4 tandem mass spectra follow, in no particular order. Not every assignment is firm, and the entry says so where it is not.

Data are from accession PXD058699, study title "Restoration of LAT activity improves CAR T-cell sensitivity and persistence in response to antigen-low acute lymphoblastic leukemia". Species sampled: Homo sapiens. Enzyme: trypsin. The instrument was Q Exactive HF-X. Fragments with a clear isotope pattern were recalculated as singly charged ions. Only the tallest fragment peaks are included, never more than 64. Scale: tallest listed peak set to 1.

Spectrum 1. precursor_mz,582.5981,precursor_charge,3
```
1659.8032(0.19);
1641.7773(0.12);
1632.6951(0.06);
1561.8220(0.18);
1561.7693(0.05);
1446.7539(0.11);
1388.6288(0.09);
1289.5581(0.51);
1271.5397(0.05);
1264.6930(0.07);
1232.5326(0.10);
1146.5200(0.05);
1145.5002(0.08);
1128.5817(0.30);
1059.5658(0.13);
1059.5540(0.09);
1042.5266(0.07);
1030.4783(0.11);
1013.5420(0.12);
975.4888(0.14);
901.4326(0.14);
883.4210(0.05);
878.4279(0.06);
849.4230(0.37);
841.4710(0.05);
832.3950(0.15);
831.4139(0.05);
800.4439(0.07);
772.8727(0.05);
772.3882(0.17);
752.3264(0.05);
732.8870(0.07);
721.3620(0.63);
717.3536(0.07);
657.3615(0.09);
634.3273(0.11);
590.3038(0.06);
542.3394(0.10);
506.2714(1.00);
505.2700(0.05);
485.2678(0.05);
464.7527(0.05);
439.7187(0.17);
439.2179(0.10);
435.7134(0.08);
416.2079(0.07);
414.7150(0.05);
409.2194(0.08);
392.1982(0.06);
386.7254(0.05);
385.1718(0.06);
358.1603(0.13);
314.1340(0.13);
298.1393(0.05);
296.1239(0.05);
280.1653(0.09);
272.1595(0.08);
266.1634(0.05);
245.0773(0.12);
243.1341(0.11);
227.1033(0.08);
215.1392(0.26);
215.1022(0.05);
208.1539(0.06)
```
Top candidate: IEDVGSDEEDDSGK[Label:2H(4)]DK[Label:2H(4)] - 99%
Chemical formula: C68H100[2H]8N18O35; Observed mass: 1744.772 Da
Ions assigned:
```
1659.8032(0.19) "unassigned";
1641.7773(0.12) "unassigned";
1632.6951(0.06) "y15";
1561.8220(0.18) "unassigned";
1561.7693(0.05) "unassigned";
1446.7539(0.11) "unassigned";
1388.6288(0.09) "y13";
1289.5581(0.51) "y12";
1271.5397(0.05) "y12-H2O";
1264.6930(0.07) "unassigned";
1232.5326(0.10) "y11";
1146.5200(0.05) "unassigned";
1145.5002(0.08) "y10";
1128.5817(0.30) "unassigned";
1059.5658(0.13) "unassigned";
1059.5540(0.09) "unassigned";
1042.5266(0.07) "unassigned";
1030.4783(0.11) "y9";
1013.5420(0.12) "unassigned";
975.4888(0.14) "unassigned";
901.4326(0.14) "y8";
883.4210(0.05) "y8-H2O";
878.4279(0.06) "unassigned";
849.4230(0.37) "unassigned";
841.4710(0.05) "unassigned";
832.3950(0.15) "unassigned";
831.4139(0.05) "unassigned";
800.4439(0.07) "unassigned";
772.8727(0.05) "unassigned";
772.3882(0.17) "y7";
752.3264(0.05) "y14++";
732.8870(0.07) "unassigned";
721.3620(0.63) "unassigned";
717.3536(0.07) "unassigned";
657.3615(0.09) "y6";
634.3273(0.11) "unassigned";
590.3038(0.06) "unassigned";
542.3394(0.10) "y5";
506.2714(1.00) "unassigned";
505.2700(0.05) "unassigned";
485.2678(0.05) "unassigned";
464.7527(0.05) "unassigned";
439.7187(0.17) "unassigned";
439.2179(0.10) "b4-H2O";
435.7134(0.08) "unassigned";
416.2079(0.07) "unassigned";
414.7150(0.05) "unassigned";
409.2194(0.08) "unassigned";
392.1982(0.06) "unassigned";
386.7254(0.05) "unassigned";
385.1718(0.06) "unassigned";
358.1603(0.13) "b3";
314.1340(0.13) "unassigned";
298.1393(0.05) "unassigned";
296.1239(0.05) "unassigned";
280.1653(0.09) "unassigned";
272.1595(0.08) "unassigned";
266.1634(0.05) "y2";
245.0773(0.12) "unassigned";
243.1341(0.11) "b2";
227.1033(0.08) "unassigned";
215.1392(0.26) "a2";
215.1022(0.05) "unassigned";
208.1539(0.06) "unassigned"
```

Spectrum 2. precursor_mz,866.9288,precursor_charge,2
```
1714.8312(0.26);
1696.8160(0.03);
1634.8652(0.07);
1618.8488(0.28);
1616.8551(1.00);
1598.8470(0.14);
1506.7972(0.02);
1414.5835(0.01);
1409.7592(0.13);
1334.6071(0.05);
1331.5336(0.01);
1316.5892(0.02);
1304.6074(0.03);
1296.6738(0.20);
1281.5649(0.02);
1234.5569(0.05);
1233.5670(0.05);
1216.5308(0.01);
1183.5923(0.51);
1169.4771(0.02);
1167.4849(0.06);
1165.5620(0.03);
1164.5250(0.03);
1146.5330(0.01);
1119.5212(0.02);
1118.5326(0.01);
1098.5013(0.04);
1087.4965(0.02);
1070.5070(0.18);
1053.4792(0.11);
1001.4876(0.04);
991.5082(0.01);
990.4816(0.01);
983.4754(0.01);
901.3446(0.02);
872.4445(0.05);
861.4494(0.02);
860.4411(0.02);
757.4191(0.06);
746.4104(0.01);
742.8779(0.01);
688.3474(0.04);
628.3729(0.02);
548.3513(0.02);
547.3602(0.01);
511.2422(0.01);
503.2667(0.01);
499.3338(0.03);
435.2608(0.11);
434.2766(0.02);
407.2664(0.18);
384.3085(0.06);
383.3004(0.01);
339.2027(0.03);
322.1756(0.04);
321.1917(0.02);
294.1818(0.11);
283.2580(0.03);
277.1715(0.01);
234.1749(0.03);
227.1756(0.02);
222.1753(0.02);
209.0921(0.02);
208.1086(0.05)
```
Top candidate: none found
Observed mass: 1731.843 Da

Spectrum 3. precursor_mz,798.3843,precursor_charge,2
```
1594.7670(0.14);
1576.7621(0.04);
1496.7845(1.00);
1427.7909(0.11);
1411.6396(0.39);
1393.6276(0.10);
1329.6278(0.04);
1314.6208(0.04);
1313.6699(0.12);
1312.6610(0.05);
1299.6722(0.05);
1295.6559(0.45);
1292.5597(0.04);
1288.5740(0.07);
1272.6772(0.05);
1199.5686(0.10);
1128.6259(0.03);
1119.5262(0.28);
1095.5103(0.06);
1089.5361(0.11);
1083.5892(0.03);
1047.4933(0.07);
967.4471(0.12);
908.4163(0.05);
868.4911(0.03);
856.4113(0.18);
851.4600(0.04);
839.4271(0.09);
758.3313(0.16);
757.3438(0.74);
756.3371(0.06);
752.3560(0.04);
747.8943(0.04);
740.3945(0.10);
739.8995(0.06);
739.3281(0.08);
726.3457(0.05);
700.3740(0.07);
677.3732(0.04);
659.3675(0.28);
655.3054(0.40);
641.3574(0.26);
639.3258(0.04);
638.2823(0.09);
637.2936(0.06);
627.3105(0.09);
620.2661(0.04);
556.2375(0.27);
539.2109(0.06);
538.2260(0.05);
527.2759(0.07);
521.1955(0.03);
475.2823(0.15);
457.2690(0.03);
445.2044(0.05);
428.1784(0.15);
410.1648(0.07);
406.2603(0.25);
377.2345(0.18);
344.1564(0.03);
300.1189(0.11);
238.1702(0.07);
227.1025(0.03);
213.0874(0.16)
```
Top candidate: ALPDSQQVPSS[Phospho]PASK[Label:2H(4)] - 95%
Chemical formula: C64H103[2H]4N18O27P; Protein match: Regulator of G-protein signaling 12 (RGS12, O14924); Observed mass: 1594.754 Da
Ions assigned:
```
1594.7670(0.14) "unassigned";
1576.7621(0.04) "unassigned";
1496.7845(1.00) "unassigned";
1427.7909(0.11) "unassigned";
1411.6396(0.39) "y13";
1393.6276(0.10) "y13-H2O";
1329.6278(0.04) "unassigned";
1314.6208(0.04) "unassigned";
1313.6699(0.12) "y13-H3PO4";
1312.6610(0.05) "unassigned";
1299.6722(0.05) "unassigned";
1295.6559(0.45) "unassigned";
1292.5597(0.04) "unassigned";
1288.5740(0.07) "unassigned";
1272.6772(0.05) "unassigned";
1199.5686(0.10) "y11";
1128.6259(0.03) "unassigned";
1119.5262(0.28) "unassigned";
1095.5103(0.06) "y10-NH3";
1089.5361(0.11) "unassigned";
1083.5892(0.03) "unassigned";
1047.4933(0.07) "unassigned";
967.4471(0.12) "y9-NH3";
908.4163(0.05) "unassigned";
868.4911(0.03) "unassigned";
856.4113(0.18) "y8";
851.4600(0.04) "unassigned";
839.4271(0.09) "b8";
758.3313(0.16) "unassigned";
757.3438(0.74) "y7";
756.3371(0.06) "unassigned";
752.3560(0.04) "unassigned";
747.8943(0.04) "unassigned";
740.3945(0.10) "unassigned";
739.8995(0.06) "unassigned";
739.3281(0.08) "y7-H2O";
726.3457(0.05) "unassigned";
700.3740(0.07) "unassigned";
677.3732(0.04) "unassigned";
659.3675(0.28) "y7-H3PO4";
655.3054(0.40) "int PDSQQV";
641.3574(0.26) "unassigned";
639.3258(0.04) "unassigned";
638.2823(0.09) "unassigned";
637.2936(0.06) "unassigned";
627.3105(0.09) "unassigned";
620.2661(0.04) "unassigned";
556.2375(0.27) "y5-NH3";
539.2109(0.06) "unassigned";
538.2260(0.05) "unassigned";
527.2759(0.07) "unassigned";
521.1955(0.03) "unassigned";
475.2823(0.15) "y5-H3PO4";
457.2690(0.03) "unassigned";
445.2044(0.05) "unassigned";
428.1784(0.15) "int PDSQ";
410.1648(0.07) "unassigned";
406.2603(0.25) "y4";
377.2345(0.18) "unassigned";
344.1564(0.03) "int SQQ";
300.1189(0.11) "int PDS";
238.1702(0.07) "y2";
227.1025(0.03) "unassigned";
213.0874(0.16) "unassigned"
```

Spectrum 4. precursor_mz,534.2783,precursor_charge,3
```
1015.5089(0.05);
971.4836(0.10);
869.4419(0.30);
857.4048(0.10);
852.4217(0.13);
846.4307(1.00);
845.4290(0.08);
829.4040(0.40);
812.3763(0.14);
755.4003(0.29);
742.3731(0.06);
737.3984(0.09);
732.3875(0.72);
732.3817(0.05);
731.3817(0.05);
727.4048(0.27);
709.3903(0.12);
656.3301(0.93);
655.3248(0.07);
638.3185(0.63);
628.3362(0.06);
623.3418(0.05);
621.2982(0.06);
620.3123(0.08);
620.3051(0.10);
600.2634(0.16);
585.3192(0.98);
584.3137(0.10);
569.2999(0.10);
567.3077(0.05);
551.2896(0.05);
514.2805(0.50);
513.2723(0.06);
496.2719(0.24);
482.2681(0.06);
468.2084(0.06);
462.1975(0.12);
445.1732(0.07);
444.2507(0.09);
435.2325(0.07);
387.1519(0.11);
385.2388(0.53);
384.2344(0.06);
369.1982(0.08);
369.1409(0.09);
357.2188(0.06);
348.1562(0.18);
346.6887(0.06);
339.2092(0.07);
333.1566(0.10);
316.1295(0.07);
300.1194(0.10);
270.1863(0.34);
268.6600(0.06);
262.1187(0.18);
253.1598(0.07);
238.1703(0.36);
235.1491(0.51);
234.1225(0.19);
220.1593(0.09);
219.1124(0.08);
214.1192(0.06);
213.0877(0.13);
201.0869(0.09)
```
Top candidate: K[Label:2H(4)]HPDSSVNFAEFSK[Label:2H(4)] - 99%
Chemical formula: C71H97[2H]8N19O23; Protein match: High mobility group protein B2 (HMGB2, P26583); Observed mass: 1599.813 Da
Ions assigned:
```
1015.5089(0.05) "y9-NH3";
971.4836(0.10) "unassigned";
869.4419(0.30) "b8";
857.4048(0.10) "unassigned";
852.4217(0.13) "b8-NH3";
846.4307(1.00) "y7";
845.4290(0.08) "unassigned";
829.4040(0.40) "y7-NH3";
812.3763(0.14) "unassigned";
755.4003(0.29) "b7";
742.3731(0.06) "unassigned";
737.3984(0.09) "unassigned";
732.3875(0.72) "y6";
732.3817(0.05) "unassigned";
731.3817(0.05) "unassigned";
727.4048(0.27) "a7";
709.3903(0.12) "unassigned";
656.3301(0.93) "b6";
655.3248(0.07) "unassigned";
638.3185(0.63) "b6-H2O";
628.3362(0.06) "a6";
623.3418(0.05) "unassigned";
621.2982(0.06) "unassigned";
620.3123(0.08) "unassigned";
620.3051(0.10) "unassigned";
600.2634(0.16) "int PDSSVN";
585.3192(0.98) "y5";
584.3137(0.10) "unassigned";
569.2999(0.10) "b5";
567.3077(0.05) "y5-H2O";
551.2896(0.05) "b5-H2O";
514.2805(0.50) "y4";
513.2723(0.06) "unassigned";
496.2719(0.24) "y4-H2O";
482.2681(0.06) "b4";
468.2084(0.06) "unassigned";
462.1975(0.12) "int NFAE";
445.1732(0.07) "unassigned";
444.2507(0.09) "unassigned";
435.2325(0.07) "unassigned";
387.1519(0.11) "int PDSS";
385.2388(0.53) "y3";
384.2344(0.06) "unassigned";
369.1982(0.08) "b7-H2O++";
369.1409(0.09) "unassigned";
357.2188(0.06) "unassigned";
348.1562(0.18) "int FAE";
346.6887(0.06) "unassigned";
339.2092(0.07) "unassigned";
333.1566(0.10) "int NFA";
316.1295(0.07) "unassigned";
300.1194(0.10) "int PDS";
270.1863(0.34) "b2";
268.6600(0.06) "unassigned";
262.1187(0.18) "int NF";
253.1598(0.07) "b2-NH3";
238.1703(0.36) "y2";
235.1491(0.51) "unassigned";
234.1225(0.19) "int NF-CO";
220.1593(0.09) "y2-H2O";
219.1124(0.08) "int FA";
214.1192(0.06) "int VN";
213.0877(0.13) "int PD";
201.0869(0.09) "int AE"
```